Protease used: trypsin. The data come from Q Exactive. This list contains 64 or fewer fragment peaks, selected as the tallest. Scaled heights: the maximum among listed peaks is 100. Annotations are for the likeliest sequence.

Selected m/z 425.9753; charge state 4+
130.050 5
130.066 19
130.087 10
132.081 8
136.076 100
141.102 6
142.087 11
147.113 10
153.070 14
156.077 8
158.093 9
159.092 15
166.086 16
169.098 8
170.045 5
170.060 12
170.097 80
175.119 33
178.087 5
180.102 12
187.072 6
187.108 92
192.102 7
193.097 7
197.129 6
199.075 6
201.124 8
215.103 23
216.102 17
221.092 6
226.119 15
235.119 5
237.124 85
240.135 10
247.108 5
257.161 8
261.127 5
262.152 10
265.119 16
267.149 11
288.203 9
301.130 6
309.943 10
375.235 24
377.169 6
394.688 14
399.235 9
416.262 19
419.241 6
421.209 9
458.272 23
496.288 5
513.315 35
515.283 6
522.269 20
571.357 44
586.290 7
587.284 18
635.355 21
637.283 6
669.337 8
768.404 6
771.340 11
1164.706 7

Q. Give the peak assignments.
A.
y1 +R	175.12
y2 +I	288.20
y3 +Q	416.26
y4 +P	513.32
y4 2+	257.16
b2 +PA	169.10
b4 +IH	419.24
b6 +YS	669.34
b7 +V	768.40
y1-NH3	158.09
y3-NH3	399.24
y4-NH3	496.29
a2	141.10
Imm-Y	136.08

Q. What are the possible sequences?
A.
1) PAIHYSVYGEAPQIR (very strong)

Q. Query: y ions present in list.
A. y1, y2, y3 and y4.

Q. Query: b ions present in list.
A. b2, b4, b6 and b7.

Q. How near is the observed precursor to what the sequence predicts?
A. The deviation from the calculated m/z of 425.9743 is +2.3 ppm.

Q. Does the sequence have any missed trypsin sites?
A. None present.